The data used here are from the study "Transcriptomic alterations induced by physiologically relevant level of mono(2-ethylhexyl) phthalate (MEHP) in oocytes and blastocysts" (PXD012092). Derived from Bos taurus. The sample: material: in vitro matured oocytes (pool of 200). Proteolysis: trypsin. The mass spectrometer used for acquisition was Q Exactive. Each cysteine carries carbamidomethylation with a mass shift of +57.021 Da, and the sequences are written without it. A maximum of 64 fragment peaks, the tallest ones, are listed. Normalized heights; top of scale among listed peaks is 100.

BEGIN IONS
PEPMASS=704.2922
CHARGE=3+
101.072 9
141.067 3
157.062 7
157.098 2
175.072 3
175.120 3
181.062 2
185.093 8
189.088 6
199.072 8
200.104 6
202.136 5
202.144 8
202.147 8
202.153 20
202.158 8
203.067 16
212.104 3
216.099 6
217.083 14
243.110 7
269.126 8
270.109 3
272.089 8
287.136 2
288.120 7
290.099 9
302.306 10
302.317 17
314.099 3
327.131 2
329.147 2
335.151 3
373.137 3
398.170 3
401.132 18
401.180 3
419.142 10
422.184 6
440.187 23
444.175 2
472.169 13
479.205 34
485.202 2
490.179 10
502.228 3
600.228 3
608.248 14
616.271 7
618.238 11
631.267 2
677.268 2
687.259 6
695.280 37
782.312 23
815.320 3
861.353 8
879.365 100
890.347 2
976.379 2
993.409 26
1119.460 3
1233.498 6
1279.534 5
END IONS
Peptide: SNSEAQSQGTQNPSSEGSCR
How sure: 80%
Lower-ranked matches: SSNEAQSQGTQNPSSEGSCR (confidence 5%)
Observed mass: 2109.855 Da
Labelled peaks for the leading candidate:
- 879.365: y8
- 695.280: y6
- 479.205: y4
- 993.409: y9
- 782.312: y7
- 440.187: y8++
- 401.132: b4-NH3
- 608.248: y5
- 217.083: internal-SE
- 472.169: b5-NH3
- 101.072: imm(Q)
- 861.353: y8-H2O
- 185.093: internal-PS
- 199.072: internal-SE-H2O
- 272.089: b3-NH3
- 269.126: internal-AQS-H2O
- 243.110: internal-QN
- 288.120: internal-SEA
- 157.062: internal-SS-H2O
- 216.099: internal-QS
- 687.259: b7-NH3
- 189.088: internal-SE-CO
- 422.184: y3
- 200.104: internal-AQ
- 1279.534: y12
- 270.109: internal-SEA-H2O
- 335.151: y2
- 212.104: internal-NP
- 815.320: b8-NH3
- 401.180: internal-QSQG
- 175.120: y1
- 175.072: internal-SS
- 600.228: b6-NH3
- 631.267: y12-H2O++
- 287.136: internal-AQS
- 329.147: internal-EAQ
- 677.268: y6-H2O
- 157.098: internal-PS-CO
- 976.379: y9-NH3